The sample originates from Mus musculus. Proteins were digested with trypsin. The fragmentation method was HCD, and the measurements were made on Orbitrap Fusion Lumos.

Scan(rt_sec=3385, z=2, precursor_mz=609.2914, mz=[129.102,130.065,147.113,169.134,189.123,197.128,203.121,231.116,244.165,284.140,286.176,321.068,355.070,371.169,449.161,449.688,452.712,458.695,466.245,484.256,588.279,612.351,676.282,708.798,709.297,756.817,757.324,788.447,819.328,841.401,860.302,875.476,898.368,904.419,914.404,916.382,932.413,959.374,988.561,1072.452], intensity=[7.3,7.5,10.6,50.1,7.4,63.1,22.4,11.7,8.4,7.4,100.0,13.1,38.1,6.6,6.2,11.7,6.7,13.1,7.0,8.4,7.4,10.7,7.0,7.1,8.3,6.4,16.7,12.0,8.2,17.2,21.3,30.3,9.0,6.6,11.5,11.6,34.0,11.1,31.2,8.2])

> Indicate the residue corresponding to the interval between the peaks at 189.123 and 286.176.
A residue mass of 97.053, that of proline (P), matches the observed gap of 97.053.

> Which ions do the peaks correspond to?
y2 +VA at 189.123, y3 +P at 286.176, b2 +C[Carbamidomethyl]C[Carbamidomethyl] at 321.068, b3 +K at 449.161, b6 +PWS at 819.328, b7 +I at 932.413, b7-H2O at 914.404, a7 at 904.419, int PWS at 371.169, int PWSI at 484.256

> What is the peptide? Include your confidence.
#1 C[Carbamidomethyl]C[Carbamidomethyl]KPWSIPVA	99%

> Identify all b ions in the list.
b2, b3, b6 and b7.

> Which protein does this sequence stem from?
Aldehyde oxidase 3 (Aox3, G3X982), residues 1326 to 1335.

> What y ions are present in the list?
y2 and y3.